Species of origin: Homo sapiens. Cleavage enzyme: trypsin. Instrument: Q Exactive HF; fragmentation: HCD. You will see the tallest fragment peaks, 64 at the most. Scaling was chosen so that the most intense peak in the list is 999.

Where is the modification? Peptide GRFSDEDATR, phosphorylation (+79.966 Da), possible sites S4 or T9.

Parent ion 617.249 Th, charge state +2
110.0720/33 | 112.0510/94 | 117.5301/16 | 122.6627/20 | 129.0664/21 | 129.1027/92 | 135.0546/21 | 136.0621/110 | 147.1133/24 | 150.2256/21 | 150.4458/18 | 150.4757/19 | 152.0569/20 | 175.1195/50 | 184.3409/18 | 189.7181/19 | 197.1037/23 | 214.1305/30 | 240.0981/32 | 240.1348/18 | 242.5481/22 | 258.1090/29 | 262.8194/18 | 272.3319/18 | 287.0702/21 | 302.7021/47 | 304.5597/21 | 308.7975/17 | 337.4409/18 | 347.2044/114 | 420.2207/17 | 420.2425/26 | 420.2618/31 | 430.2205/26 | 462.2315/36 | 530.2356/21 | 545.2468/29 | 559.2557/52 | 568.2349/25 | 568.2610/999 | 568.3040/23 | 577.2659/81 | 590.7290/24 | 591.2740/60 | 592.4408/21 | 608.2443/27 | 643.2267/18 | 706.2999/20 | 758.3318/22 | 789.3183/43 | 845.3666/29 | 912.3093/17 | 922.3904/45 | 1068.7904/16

There is a fit between y3 at 347.2044, y4 at 462.2315 and y5 at 591.2740 and S4, and none between y3 at 347.2044, y4 at 462.2315 and y5 at 591.2740 and T9. Modified at S4: GRFS[Phospho]DEDATR.

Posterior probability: 99%
Annotation: 175.1195 [y1]; 197.1037 [b2-NH3]; 214.1305 [b2]; 347.2044 [y3]; 430.2205 [b4-H3PO4]; 462.2315 [y4]; 545.2468 [b5-H3PO4]; 568.2610 [parent-H3PO4^2]; 591.2740 [y5]; 608.2443 [parent-H2O^2]; 643.2267 [b5]; 706.2999 [y6]; 789.3183 [b7-H3PO4]; 922.3904 [y8-H3PO4]